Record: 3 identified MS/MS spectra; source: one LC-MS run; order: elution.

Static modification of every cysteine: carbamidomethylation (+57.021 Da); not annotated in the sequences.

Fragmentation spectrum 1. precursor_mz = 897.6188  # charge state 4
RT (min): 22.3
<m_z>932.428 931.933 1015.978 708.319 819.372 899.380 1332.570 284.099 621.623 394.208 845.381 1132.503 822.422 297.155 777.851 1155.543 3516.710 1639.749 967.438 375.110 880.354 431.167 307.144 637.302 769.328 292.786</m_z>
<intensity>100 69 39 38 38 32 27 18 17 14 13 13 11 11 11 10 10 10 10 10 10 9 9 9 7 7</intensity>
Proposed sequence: [Carbamyl]-GNCFCYGHASECAPAPGAPAHAEGMVHGACICK, 90%
Chemical formula: C147H219N47O47S6 | Measured neutral mass: 3586.446 Da | Order not shown by the fragments: G1-C3, F4-A13, P16-A18, P19-H21, A22-E23, G24-V26, G28-I31, C32-K33
Annotation:
- 297.16: int(APGA)
- 307.14: y2
- 375.11: b3
- 394.21: int(PAPGA)
- 621.62: y18+++
- 708.32: y6
- 819.37: y15++
- 845.38: y7
- 931.93: y18++
- 932.43: y18++ M+1
- 967.44: y19++
- 1015.98: y20++
- 1132.50: y10
- 1332.57: y12

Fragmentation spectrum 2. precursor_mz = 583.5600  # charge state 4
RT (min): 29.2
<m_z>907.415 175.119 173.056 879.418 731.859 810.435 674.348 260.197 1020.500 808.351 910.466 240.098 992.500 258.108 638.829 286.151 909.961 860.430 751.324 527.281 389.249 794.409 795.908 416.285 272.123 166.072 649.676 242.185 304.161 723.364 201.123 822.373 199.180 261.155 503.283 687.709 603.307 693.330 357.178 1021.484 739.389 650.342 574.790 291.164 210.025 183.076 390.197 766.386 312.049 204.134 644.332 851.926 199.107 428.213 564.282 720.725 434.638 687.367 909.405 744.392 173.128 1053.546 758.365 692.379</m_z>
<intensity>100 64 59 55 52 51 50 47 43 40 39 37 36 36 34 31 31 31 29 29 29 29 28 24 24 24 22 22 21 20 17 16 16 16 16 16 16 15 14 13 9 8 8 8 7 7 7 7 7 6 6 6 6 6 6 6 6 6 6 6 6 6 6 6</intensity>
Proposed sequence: [Carbamyl]-EVLKVEKDAATEREVSDLTR, 99%
Chemical formula: C97H167N29O37 | Measured neutral mass: 2330.211 Da | Order not shown by the fragments: T11-D17, L18-T19
Annotation:
- 173.06: b1
- 175.12: y1
- 258.11: int(DAA)
- 272.12: b2
- 389.25: y3
- 603.31: y10++
- 638.83: y11++
- 649.68: y17+++
- 674.35: y12++
- 687.37: y18+++
- 731.86: y13++
- 795.91: y14++
- 851.93: y15-NH3++
- 860.43: y15++
- 909.96: y16++
- 910.47: y16++ M+1

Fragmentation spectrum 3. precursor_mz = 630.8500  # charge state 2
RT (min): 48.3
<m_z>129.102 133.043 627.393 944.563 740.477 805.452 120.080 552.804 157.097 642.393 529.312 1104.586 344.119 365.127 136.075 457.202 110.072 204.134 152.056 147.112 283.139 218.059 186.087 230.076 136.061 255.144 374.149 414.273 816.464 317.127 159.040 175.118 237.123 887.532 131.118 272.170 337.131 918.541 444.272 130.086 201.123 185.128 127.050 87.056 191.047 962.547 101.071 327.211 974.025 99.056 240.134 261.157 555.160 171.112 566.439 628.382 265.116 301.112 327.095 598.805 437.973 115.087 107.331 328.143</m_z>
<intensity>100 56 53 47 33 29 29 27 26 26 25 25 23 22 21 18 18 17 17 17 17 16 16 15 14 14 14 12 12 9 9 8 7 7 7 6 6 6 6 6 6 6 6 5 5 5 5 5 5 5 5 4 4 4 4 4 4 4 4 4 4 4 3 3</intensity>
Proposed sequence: [Carbamyl]-ICGFLGRPLGK, 99%
Chemical formula: C56H93N17O14S | Measured neutral mass: 1259.685 Da | Order not shown by the fragments: G6-R7, P8-L9
Annotation:
- 120.08: immonium F
- 129.10: a1
- 130.09: y1-NH3
- 133.04: immonium C(cam)
- 147.11: y1
- 157.10: b1
- 171.11: int(LG)
- 204.13: y2
- 218.06: int(CG)
- 261.16: int(FL)
- 317.13: b2
- 327.21: int(LGR)
- 365.13: int(CGF)
- 374.15: b3
- 414.27: y4
- 444.27: y8++
- 552.80: y10++
- 627.39: y6
- 740.48: y7
- 944.56: y9
- 1104.59: y10

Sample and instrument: The analysed material came from Homo sapiens. Experimental condition: material: lung tissue; clinical group: adjacent non-tumor lung; method: label-free LC-MS/MS, Q Exactive, basic reversed-phase fractionation; fraction: bRPLC fraction 05. Enzymatic digestion was performed using trypsin. Fragmentation was done with HCD.